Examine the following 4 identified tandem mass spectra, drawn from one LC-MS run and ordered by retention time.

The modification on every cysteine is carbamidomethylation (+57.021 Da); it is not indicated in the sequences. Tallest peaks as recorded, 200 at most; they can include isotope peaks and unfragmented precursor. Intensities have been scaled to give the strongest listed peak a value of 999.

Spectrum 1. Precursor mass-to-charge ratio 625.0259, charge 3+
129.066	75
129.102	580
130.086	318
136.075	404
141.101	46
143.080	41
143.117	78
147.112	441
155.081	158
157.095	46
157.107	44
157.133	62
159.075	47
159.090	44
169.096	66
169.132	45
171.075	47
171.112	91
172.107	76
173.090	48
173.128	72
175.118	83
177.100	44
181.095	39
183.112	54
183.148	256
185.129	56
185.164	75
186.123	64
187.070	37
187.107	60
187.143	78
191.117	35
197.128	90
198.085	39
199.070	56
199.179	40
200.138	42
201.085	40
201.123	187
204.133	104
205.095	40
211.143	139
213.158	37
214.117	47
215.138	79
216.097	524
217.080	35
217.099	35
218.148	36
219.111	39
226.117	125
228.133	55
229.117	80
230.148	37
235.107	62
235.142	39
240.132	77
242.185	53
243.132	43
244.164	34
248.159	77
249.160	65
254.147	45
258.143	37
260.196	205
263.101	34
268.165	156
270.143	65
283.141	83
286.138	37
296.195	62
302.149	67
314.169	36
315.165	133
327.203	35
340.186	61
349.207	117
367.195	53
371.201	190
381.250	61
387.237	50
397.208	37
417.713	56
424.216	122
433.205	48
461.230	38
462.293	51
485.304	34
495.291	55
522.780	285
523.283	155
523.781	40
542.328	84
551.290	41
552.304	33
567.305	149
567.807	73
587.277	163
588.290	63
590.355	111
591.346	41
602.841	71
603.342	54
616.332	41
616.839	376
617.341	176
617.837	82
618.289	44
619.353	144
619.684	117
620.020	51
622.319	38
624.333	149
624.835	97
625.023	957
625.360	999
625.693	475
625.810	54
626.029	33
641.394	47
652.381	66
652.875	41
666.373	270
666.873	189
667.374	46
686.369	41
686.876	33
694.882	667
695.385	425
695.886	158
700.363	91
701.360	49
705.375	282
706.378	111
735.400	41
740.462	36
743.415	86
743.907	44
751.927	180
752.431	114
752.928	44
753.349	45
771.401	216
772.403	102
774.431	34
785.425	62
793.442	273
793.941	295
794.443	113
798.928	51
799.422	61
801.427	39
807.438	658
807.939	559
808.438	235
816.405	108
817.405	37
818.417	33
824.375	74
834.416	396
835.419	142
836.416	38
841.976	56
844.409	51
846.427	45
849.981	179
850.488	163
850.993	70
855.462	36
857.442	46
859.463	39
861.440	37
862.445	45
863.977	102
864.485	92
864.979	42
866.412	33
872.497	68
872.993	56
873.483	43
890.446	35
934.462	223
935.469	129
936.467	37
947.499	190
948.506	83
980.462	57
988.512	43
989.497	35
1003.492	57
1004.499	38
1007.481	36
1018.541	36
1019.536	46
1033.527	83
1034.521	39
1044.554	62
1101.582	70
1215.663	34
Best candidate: RVDYSGRSVIVVGPQLK
Match probability: 99%
Mods: none
Molecular formula: C83H141N25O24
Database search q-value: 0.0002
Assignments: 625.360 [precursor(3+) isotope] | 625.023 [precursor(3+)] | 694.882 [b13(2+)] | 807.438 [b15(2+)] | 129.102 [y1-H2O] | 807.939 [b15(2+) isotope] | 625.693 [precursor(3+) 2nd isotope] | 147.112 [y1] | 695.385 [b13(2+) isotope] | 136.075 [immonium Y] | 834.416 [b7] | 616.839 [b11(2+)] | 130.086 [y1-NH3] | 666.373 [b12(2+)] | 808.438 [b15(2+) 2nd isotope] | 260.196 [y2] | 371.201 [b3] | 666.873 [b12(2+) isotope] | 849.981 [y16-H2O(2+)] | 617.341 [b11(2+) isotope] | 850.488 [y16-H2O(2+) isotope] | 695.886 [b13(2+) 2nd isotope] | 567.305 [b10(2+)] | 619.353 [precursor-NH3(3+)] | 835.419 [b7 isotope] | 619.684 [precursor-NH3(3+) isotope] | 816.405 [b7-H2O] | 863.977 [b16(2+)] | 864.485 [b16(2+) isotope] | 743.415 [b14(2+)] | 542.328 [y5] | 283.141 [int. GPQ] | 567.807 [b10(2+) isotope] | 850.993 [y16-H2O(2+) 2nd isotope] | 302.149 [b5-H2O(2+)] | 1003.492 [b9-NH3] | 417.713 [b7(2+)] | 242.185 [y2-H2O] | 798.928 [b15-NH3(2+)] | 620.020 [precursor-NH3(3+) 2nd isotope] | 641.394 [y6] | 667.374 [b12(2+) 2nd isotope] | 254.147 [int. VGP] | 177.100 [b3-H2O(2+)] | 864.979 [b16(2+) 2nd isotope] | 686.369 [b13-NH3(2+)] | 1004.499 [b9-NH3 isotope] | 461.230 [b8(2+)] | 836.416 [b7 2nd isotope] | 817.405 [b7-H2O isotope] | 740.462 [y7] | 855.462 [b16-NH3(2+)] | 485.304 [y4] | 686.876 [b13-NH3(2+) isotope] | 626.029 [precursor(3+) 3rd isotope]

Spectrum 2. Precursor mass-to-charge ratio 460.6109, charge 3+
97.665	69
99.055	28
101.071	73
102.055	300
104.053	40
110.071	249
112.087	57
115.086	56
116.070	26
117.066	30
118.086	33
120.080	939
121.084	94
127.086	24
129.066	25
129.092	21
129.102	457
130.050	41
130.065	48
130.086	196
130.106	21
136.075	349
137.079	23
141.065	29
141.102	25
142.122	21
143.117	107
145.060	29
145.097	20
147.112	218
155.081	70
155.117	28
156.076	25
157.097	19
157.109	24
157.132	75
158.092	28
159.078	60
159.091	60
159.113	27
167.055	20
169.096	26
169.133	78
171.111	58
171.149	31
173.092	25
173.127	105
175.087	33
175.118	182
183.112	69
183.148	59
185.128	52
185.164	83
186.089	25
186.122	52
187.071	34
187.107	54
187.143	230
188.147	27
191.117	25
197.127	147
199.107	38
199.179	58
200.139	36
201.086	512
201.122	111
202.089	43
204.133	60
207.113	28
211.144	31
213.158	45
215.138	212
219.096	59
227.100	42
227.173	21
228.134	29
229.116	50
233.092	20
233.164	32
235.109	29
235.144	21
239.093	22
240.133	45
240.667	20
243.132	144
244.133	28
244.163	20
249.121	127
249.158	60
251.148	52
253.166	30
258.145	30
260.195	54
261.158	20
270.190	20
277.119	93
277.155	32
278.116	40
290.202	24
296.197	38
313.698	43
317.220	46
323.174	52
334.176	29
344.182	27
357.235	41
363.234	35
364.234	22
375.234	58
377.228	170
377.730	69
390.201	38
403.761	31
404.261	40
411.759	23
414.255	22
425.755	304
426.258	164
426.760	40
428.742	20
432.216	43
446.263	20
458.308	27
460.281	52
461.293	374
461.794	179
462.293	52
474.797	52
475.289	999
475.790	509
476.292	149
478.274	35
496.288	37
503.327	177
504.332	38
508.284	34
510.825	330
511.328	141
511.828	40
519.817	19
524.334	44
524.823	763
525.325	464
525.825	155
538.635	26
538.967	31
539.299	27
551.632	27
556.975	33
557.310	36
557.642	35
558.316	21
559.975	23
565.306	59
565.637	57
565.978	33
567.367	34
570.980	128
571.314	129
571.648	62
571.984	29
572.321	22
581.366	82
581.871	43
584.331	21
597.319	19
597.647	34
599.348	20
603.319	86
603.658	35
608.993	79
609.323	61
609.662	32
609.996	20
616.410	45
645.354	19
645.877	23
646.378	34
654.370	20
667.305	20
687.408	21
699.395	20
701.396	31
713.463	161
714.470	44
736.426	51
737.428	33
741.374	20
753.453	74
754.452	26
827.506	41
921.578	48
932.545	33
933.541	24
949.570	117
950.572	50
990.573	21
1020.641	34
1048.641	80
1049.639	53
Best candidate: RRPMIVPVVIEA
Match probability: 90%
Mods: none
Molecular formula: C62H110N18O15S
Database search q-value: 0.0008
Assignments: 475.289 [b8(2+)] | 524.823 [b9(2+)] | 201.086 [y2-H2O] | 475.790 [b8(2+) isotope] | 525.325 [b9(2+) isotope] | 425.755 [b7(2+)] | 102.055 [immonium E] | 377.228 [b6(2+)] | 426.258 [b7(2+) isotope] | 525.825 [b9(2+) 2nd isotope] | 476.292 [b8(2+) 2nd isotope] | 949.570 [b8] | 581.366 [b10(2+)] | 1048.641 [b9] | 753.453 [b6] | 377.730 [b6(2+) isotope] | 219.096 [y2] | 112.087 [immonium R-NH3] | 1049.639 [b9 isotope] | 736.426 [b6-NH3] | 950.572 [b8 isotope] | 921.578 [a8] | 581.871 [b10(2+) isotope] | 202.089 [y2-H2O isotope] | 426.760 [b7(2+) 2nd isotope] | 104.053 [immonium M] | 296.197 [int. VPV] | 1020.641 [a9] | 932.545 [b8-NH3] | 737.428 [b6-NH3 isotope] | 754.452 [b6 isotope] | 157.109 [b2(2+)] | 933.541 [b8-NH3 isotope]

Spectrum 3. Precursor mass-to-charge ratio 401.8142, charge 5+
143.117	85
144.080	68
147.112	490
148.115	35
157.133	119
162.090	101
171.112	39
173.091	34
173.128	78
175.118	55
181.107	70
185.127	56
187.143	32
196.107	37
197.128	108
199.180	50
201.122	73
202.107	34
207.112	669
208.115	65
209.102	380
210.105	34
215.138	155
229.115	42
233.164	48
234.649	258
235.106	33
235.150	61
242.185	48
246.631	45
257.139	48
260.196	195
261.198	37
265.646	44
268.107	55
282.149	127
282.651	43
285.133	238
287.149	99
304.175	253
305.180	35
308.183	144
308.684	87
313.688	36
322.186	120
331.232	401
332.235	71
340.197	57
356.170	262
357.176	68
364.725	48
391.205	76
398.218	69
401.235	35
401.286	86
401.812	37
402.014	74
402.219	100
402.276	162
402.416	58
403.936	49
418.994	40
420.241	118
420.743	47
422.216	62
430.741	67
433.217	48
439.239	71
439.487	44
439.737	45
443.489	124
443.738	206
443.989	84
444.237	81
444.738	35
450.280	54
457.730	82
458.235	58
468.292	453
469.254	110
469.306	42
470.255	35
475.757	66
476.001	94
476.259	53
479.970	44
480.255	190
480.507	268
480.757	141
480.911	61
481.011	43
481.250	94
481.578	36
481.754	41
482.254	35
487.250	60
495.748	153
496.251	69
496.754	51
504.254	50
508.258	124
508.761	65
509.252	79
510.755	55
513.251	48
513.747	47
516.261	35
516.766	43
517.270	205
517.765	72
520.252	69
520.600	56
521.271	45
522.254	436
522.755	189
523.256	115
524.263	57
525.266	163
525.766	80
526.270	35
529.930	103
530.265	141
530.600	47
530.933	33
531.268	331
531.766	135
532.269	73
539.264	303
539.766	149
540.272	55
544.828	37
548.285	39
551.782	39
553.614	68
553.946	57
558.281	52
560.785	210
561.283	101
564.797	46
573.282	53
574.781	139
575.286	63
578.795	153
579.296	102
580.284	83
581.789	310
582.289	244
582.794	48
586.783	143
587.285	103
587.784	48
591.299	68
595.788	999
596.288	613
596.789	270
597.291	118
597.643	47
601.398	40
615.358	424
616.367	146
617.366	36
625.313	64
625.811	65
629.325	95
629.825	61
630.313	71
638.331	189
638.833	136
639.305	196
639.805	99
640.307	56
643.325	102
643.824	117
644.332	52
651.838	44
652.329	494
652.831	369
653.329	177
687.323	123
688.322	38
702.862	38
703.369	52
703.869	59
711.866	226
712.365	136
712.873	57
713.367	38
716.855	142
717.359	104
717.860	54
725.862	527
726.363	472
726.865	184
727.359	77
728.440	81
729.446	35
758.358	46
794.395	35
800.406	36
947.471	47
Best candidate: SFREALRCGAEIFHALK
Match probability: 99%
Mods: only the fixed ones
Molecular formula: C89H141N27O24S
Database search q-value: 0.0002
Assignments: 207.112 [a2] | 147.112 [y1] | 468.292 [y4] | 615.358 [y5] | 331.232 [y3] | 539.264 [b9(2+)] | 356.170 [int. FHA] | 234.649 [y4(2+)] | 639.305 [b11(2+)] | 260.196 [y2] | 539.766 [b9(2+) isotope] | 616.367 [y5 isotope] | 308.183 [y5(2+)] | 530.265 [b9-H2O(2+)] | 574.781 [b10(2+)] | 687.323 [b12-NH3(2+)] | 322.186 [int. HAL] | 420.241 [y7-H2O(2+)] | 469.254 [int. IFHA] | 402.219 [precursor(5+) 2nd isotope] | 639.805 [b11(2+) isotope] | 308.684 [y5(2+) isotope] | 728.440 [y6] | 391.205 [b3] | 402.014 [precursor(5+) isotope] | 332.235 [y3 isotope] | 520.252 [b4] | 398.218 [int. IFH] | 357.176 [int. FHA isotope] | 430.741 [b7(2+)] | 208.115 [a2 isotope] | 575.286 [b10(2+) isotope] | 235.150 [y4(2+) isotope] | 402.416 [precursor(5+) 3rd isotope] | 640.307 [b11(2+) 2nd isotope] | 540.272 [b9(2+) 2nd isotope] | 510.755 [b8(2+)] | 450.280 [y4-H2O] | 573.282 [y10(2+)] | 504.254 [int. FREA] | 433.217 [int. FRE] | 513.251 [b13(3+)] | 242.185 [y2-H2O] | 364.725 [y6(2+)] | 420.743 [y7-H2O(2+) isotope] | 196.107 [b3(2+)] | 401.812 [precursor(5+)] | 261.198 [y2 isotope] | 617.366 [y5 2nd isotope] | 729.446 [y6 isotope] | 148.115 [y1 isotope] | 470.255 [int. IFHA isotope] | 235.106 [b2]

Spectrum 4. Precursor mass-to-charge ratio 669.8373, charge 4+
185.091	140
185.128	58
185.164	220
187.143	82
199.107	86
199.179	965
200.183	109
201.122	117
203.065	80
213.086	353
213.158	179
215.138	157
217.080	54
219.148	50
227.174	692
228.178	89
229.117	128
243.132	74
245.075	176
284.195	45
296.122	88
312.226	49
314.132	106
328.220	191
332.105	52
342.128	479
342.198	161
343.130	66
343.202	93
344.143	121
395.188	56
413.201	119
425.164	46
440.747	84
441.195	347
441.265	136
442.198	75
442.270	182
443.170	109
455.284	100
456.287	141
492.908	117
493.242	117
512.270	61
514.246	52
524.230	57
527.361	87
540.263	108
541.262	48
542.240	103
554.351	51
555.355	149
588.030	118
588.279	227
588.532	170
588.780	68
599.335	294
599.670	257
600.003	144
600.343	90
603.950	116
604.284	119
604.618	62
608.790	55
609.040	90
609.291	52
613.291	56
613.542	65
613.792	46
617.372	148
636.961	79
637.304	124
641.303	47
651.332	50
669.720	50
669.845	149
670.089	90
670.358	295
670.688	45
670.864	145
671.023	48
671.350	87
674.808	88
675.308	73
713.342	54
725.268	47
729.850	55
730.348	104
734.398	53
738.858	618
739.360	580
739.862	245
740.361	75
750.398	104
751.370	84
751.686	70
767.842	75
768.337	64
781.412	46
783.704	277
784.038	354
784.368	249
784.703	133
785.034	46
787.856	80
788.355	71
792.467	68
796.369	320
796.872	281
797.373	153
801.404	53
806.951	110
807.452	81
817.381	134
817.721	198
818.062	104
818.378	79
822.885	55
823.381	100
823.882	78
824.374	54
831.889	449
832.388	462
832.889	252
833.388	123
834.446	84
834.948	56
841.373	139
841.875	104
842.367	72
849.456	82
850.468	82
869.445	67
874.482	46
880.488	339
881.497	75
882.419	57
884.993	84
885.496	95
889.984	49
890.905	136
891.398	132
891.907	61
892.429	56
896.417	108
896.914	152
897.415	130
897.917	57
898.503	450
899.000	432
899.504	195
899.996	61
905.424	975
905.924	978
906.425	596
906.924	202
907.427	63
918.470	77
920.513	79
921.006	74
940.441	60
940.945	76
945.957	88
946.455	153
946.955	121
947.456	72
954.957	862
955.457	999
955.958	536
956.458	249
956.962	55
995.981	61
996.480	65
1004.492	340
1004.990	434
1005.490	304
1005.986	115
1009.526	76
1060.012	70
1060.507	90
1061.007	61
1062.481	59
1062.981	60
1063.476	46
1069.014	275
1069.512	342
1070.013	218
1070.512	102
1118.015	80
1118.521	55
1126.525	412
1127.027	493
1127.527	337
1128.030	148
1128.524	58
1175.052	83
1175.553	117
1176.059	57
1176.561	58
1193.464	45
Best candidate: LLTPDEVVFADGSREEWDRVSQK
Match probability: 99%
Mods: none
Molecular formula: C117H182N32O40
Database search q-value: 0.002
Assignments: 955.457 [y16(2+) isotope] | 905.924 [y15(2+) isotope] | 905.424 [y15(2+)] | 199.179 [a2] | 954.957 [y16(2+)] | 227.174 [b2] | 738.858 [y12(2+)] | 906.425 [y15(2+) 2nd isotope] | 739.360 [y12(2+) isotope] | 955.958 [y16(2+) 2nd isotope] | 1127.027 [y19(2+) isotope] | 342.128 [int. PDE] | 832.388 [y14(2+) isotope] | 831.889 [y14(2+)] | 1004.990 [y17(2+) isotope] | 1126.525 [y19(2+)] | 784.038 [y20(3+) isotope] | 213.086 [int. PD] | 441.195 [int. PDEV] | 1069.512 [y18(2+) isotope] | 1004.492 [y17(2+)] | 1127.527 [y19(2+) 2nd isotope] | 796.369 [y13(2+)] | 1005.490 [y17(2+) 2nd isotope] | 796.872 [y13(2+) isotope] | 783.704 [y20(3+)] | 1069.014 [y18(2+)] | 832.889 [y14(2+) 2nd isotope] | 956.458 [y16(2+) 3rd isotope] | 784.368 [y20(3+) 2nd isotope] | 739.862 [y12(2+) 2nd isotope] | 588.279 [y20(4+) isotope] | 1070.013 [y18(2+) 2nd isotope] | 906.924 [y15(2+) 3rd isotope] | 817.721 [y21(3+) isotope] | 328.220 [b3] | 245.075 [int. DE] | 588.532 [y20(4+) 2nd isotope] | 215.138 [int. LT] | 797.373 [y13(2+) 2nd isotope] | 946.455 [y16-H2O(2+) isotope] | 896.914 [y15-NH3(2+)] | 617.372 [y5] | 1128.030 [y19(2+) 3rd isotope] | 185.091 [int. PD-CO] | 817.381 [y21(3+)] | 784.703 [y20(3+) 3rd isotope] | 897.415 [y15-NH3(2+) isotope] | 229.117 [int. EV] | 833.388 [y14(2+) 3rd isotope] | 946.955 [y16-H2O(2+) 2nd isotope] | 344.143 [int. DEV] | 604.284 [y15(3+) isotope] | 588.030 [y20(4+)] | 493.242 [y12(3+) isotope] | 1175.553 [y20(2+) isotope] | 492.908 [y12(3+)] | 201.122 [int. EV-CO] | 603.950 [y15(3+)] | 1005.986 [y17(2+) 3rd isotope] | 200.183 [a2 isotope] | 896.417 [y15-H2O(2+)] | 540.263 [int. PDEVV] | 314.132 [int. TPD] | 818.062 [y21(3+) 2nd isotope] | 750.398 [b7-H2O] | 730.348 [y12-NH3(2+)] | 1070.512 [y18(2+) 3rd isotope] | 823.381 [y14-NH3(2+)] | 1060.507 [y18-H2O(2+) isotope] | 228.178 [b2 isotope] | 296.122 [int. TPD-H2O] | 945.957 [y16-H2O(2+)] | 199.107 [int. TP] | 1175.052 [y20(2+)] | 187.143 [int. LT-CO] | 787.856 [y13-NH3(2+)] | 1118.015 [y19-NH3(2+)] | 823.882 [y14-NH3(2+) isotope] | 918.470 [y7] | 442.198 [int. PDEV isotope] | 740.361 [y12(2+) 3rd isotope] | 947.456 [y16-H2O(2+) 3rd isotope] | 788.355 [y13-NH3(2+) isotope] | 1060.012 [y18-H2O(2+)] | 588.780 [y20(4+) 3rd isotope] | 343.130 [int. PDE isotope] | 613.542 [y21(4+) isotope] | 996.480 [y17-NH3(2+) isotope] | 604.618 [y15(3+) 2nd isotope] | 995.981 [y17-NH3(2+)] | 1061.007 [y18-H2O(2+) 2nd isotope] | 1176.561 [y20(2+) 3rd isotope] | 1176.059 [y20(2+) 2nd isotope] | 897.917 [y15-NH3(2+) 2nd isotope] | 613.291 [y21(4+)] | 729.850 [y12-H2O(2+)] | 1118.521 [y19-NH3(2+) isotope] | 822.885 [y14-H2O(2+)] | 217.080 [int. DE-CO] | 651.332 [b6-H2O] | 541.262 [int. PDEVV isotope] | 613.792 [y21(4+) 2nd isotope]

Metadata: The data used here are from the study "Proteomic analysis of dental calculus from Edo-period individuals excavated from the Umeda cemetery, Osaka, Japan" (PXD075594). Palaeoproteomic analysis of dental calculus from premodern commoners buried in an urban cemetery, used to identify dietary proteins and assess the accessibility of food items. Calculus from each individual was extracted separately, and EDTA and pellet fractions were analysed by LC-MS/MS alongside bone collagen stable isotope analysis. Recorded for this sample: organism: Homo sapiens; material: dental calculus (archaeological). Enzyme used for proteolysis: trypsin. Spectra from Q Exactive Plus, fragmentation method HCD.